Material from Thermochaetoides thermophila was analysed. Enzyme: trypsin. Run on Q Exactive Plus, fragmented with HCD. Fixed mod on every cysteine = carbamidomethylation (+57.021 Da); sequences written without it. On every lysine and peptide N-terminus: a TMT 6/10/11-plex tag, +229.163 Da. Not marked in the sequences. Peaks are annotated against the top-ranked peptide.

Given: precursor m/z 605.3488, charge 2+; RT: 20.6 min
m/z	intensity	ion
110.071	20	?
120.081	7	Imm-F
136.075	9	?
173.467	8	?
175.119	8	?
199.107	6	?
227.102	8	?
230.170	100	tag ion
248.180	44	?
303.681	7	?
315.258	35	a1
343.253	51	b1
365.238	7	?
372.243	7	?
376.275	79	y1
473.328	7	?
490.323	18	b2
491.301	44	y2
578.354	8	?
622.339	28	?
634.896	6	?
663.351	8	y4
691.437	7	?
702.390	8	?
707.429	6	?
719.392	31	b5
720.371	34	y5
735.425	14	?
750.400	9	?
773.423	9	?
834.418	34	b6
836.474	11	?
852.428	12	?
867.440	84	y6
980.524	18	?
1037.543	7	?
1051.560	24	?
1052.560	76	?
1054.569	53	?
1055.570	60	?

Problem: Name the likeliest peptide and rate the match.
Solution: IFGGDDK
Conf.: 99%

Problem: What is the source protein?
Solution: Phospholipase (CTHT_0038480, G0S8L2, Chaetomium thermophilum), residues 42 to 48.